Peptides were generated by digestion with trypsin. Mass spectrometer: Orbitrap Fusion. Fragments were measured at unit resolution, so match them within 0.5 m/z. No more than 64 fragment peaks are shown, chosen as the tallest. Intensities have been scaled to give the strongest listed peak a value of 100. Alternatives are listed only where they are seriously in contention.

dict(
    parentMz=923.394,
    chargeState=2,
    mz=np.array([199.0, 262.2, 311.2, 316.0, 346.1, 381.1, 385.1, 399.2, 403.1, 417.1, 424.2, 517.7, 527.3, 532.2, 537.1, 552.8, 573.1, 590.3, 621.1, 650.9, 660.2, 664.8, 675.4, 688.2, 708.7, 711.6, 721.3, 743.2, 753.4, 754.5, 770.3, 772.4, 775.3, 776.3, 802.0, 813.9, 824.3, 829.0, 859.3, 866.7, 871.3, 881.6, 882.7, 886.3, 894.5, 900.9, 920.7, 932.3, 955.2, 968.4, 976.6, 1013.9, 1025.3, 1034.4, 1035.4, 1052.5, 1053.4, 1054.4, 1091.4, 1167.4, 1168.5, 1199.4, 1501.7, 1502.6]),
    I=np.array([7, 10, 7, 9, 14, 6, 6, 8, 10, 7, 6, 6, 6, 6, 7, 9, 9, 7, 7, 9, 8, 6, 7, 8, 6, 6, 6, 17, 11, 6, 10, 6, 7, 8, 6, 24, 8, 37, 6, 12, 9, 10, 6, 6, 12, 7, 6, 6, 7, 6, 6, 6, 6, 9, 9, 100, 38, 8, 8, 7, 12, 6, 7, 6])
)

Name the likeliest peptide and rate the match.
TDEGEFDPSDYNTISR
Estimated probability: 99%
Close rivals: nothing close

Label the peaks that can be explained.
y9 1052.5
y9 13C 1053.4
b3 346.1
y6 753.4
b4 403.1
y2 262.2
y9-H2O 1034.4
b7-H2O 776.3
b2-H2O 199.0
y5 590.3
y10 1167.4
b5 532.2
y6 13C 754.5
b4-H2O 385.1